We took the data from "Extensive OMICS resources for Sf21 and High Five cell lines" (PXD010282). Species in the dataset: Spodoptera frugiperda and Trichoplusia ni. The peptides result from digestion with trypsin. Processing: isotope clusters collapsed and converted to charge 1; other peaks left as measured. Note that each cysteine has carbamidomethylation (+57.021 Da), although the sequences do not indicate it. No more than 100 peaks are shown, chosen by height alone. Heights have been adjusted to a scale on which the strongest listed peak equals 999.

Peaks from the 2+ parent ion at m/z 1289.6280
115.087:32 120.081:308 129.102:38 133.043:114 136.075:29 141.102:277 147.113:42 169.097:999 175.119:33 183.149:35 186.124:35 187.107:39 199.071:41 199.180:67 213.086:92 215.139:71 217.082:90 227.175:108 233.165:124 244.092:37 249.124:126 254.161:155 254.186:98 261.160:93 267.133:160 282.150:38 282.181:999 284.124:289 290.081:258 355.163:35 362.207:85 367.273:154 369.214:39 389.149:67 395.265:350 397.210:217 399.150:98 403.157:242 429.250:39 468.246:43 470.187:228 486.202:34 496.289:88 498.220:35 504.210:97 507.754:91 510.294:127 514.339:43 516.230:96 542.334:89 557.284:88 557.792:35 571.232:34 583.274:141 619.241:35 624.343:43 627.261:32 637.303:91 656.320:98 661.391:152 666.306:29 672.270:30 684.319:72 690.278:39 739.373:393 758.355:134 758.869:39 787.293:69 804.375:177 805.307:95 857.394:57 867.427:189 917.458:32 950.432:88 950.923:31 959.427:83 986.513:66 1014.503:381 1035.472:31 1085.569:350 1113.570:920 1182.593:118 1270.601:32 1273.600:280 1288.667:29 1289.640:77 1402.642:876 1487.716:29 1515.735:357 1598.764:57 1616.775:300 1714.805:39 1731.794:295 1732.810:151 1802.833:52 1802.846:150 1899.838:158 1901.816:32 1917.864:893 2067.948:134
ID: RPLEQDQFVCELTDADPALLFT (very strong)
PTMs: only the fixed ones
Chemical formula: C114H176N28O38S
Calculated mass: 2577.2421 Da
Precursor mass error: -0.3 ppm
Intensity explained: 79%
Bonds covered: 15 of 21
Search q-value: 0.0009
Order taken from the database: R1-P2, L3-E4, P17-L20, F21-T22
Fragment assignments: 267.133 (y2), 661.391 (y6), 254.161 (b2), 496.289 (b4), 624.343 (b5), 739.373 (b6), 867.427 (b7), 1014.503 (b8), 1113.570 (b9), 1273.600 (b10), 1402.642 (b11), 1515.735 (b12), 758.355 (b12++), 1616.775 (b13), 1731.794 (b14), 1802.833 (b15), 1917.864 (b16), 959.427 (b16++), 249.124 (y2-H2O), 362.207 (y3-H2O), 1598.764 (b13-H2O), 857.394 (b14-H2O++), 1899.838 (b16-H2O), 950.432 (b16-H2O++), 2067.948 (b18-H2O), 1085.569 (a9), 141.102 (int PA-CO), 169.097 (int PA), 199.071 (int TD-H2O), 199.180 (int LL-CO), 213.086 (int DP), 215.139 (int LT), 217.082 (int TD), 227.175 (int LL), 233.165 (int LF-CO), 244.092 (int QD), 261.160 (int LF), 282.181 (int PAL), 284.124 (int ADP), 290.081 (int CE), 355.163 (int ADPA), 389.149 (int VCE), 395.265 (int PALL), 397.210 (int DPAL), 399.150 (int DADP), 468.246 (int PLEQ), 504.210 (int CELT), 542.334 (int PALLF), 583.274 (int PLEQD), 120.081 (imm(F)), 133.043 (imm(C(cam))), 1732.810 (b14 isotope)